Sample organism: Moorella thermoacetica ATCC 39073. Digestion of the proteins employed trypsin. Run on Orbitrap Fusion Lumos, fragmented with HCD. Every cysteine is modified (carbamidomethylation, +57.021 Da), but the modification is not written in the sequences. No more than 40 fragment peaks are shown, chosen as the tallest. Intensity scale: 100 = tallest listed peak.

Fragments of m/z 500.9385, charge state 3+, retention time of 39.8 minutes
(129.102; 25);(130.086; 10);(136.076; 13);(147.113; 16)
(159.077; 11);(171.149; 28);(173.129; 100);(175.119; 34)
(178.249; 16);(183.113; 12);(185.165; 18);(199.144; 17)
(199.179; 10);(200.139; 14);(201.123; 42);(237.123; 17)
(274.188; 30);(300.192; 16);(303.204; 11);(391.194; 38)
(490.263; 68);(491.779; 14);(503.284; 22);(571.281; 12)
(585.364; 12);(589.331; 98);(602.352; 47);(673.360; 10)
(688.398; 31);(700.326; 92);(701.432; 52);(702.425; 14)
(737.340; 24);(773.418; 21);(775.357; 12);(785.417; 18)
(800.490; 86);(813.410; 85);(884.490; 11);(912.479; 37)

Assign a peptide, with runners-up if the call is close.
{"VREDAELVVVSER": "99%"}

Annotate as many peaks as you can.
589.331: y5, 700.326: b6, 813.410: b7, 490.263: y4, 391.194: y3, 912.479: b8, 175.119: y1, 688.398: y6, 171.149: int. VV-CO, 785.417: a7, 237.123: y4-NH3 2+, 199.144: int. VV, 571.281: b5, 884.490: a8

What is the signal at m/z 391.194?
m/z 391.194 is identified as y3, representing the last 3 residues (SER), charge 1+.

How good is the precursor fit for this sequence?
Error -0.5 ppm vs. calculated m/z 500.9387.

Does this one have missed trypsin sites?
1, C-terminal to R2.